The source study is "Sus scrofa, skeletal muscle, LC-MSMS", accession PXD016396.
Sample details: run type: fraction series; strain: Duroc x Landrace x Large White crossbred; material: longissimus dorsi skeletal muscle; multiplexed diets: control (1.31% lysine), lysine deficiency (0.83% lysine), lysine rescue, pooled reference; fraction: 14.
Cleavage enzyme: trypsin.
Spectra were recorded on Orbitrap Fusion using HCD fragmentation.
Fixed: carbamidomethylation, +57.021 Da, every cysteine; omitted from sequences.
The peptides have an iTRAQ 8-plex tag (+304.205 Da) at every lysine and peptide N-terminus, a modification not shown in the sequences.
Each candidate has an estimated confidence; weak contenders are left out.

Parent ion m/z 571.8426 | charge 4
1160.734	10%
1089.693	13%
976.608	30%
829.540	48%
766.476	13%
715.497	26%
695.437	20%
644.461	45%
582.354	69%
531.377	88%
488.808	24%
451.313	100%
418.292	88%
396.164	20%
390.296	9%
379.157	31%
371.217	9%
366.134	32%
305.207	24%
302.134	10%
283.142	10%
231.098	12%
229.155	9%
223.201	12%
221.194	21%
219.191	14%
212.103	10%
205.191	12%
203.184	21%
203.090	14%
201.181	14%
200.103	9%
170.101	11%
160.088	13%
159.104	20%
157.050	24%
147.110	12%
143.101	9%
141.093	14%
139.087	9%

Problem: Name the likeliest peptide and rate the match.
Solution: {"ILLANFLAQTEALMK": 0.99}

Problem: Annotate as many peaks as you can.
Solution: {"y1": 451.313, "y2": 582.354, "y3": 695.437, "y4": 766.476, "b1": 418.292, "b2": 531.377, "b3": 644.461, "b4": 715.497, "b5": 829.540, "b6": 976.608, "b7": 1089.693, "b8": 1160.734, "a1": 390.296, "int AQ": 200.103, "int TE": 231.098, "int TEA": 302.134}

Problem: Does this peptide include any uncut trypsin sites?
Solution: The peptide contains none.

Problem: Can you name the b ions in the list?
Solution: b1, b2, b3, b4, b5, b6, b7 and b8.

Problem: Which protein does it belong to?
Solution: Glucose-6-phosphate isomerase (GPI, P08059), residues 424 to 438 (not unique: other genes encoding it, 1).